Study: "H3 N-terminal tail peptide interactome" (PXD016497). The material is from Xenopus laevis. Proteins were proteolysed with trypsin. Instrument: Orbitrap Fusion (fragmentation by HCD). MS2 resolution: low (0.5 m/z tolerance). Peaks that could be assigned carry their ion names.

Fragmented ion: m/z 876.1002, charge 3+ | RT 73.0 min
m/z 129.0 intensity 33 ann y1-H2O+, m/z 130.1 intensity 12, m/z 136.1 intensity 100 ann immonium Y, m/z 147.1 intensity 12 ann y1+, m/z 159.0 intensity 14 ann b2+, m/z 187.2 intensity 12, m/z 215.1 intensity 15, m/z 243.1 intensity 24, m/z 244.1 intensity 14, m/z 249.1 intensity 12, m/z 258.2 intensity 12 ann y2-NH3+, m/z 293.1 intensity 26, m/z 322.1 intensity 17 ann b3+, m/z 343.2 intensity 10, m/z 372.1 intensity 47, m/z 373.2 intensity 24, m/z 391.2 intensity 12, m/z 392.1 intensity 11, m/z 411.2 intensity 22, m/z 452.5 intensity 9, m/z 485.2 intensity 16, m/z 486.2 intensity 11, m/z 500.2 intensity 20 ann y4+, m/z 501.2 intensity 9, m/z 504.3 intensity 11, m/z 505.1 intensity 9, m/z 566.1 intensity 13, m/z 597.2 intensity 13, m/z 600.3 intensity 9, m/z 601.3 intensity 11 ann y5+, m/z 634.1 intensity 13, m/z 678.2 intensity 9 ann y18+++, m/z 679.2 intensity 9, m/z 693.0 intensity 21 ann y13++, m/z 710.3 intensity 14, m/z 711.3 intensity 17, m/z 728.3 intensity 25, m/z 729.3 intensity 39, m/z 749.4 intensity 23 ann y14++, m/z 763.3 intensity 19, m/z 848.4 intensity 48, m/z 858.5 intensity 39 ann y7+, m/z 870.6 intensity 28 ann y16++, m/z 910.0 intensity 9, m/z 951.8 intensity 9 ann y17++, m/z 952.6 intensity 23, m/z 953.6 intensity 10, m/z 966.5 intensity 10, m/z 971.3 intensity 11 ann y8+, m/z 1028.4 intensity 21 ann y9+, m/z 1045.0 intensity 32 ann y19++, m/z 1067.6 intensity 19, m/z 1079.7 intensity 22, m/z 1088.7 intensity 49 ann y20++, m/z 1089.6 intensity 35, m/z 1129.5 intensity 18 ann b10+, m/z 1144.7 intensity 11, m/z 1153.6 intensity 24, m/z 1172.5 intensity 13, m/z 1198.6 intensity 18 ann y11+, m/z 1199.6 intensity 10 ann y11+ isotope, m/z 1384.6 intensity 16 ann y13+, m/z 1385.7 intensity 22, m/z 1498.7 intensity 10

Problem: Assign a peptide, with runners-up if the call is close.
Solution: TGYESGEYEILGEGLGIKETPQQK
Estimated probability: 98%

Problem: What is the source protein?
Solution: Dynactin subunit 2-B (dctn2-b, Q6IRB3), residues 79 to 102 (shared; other genes: 1).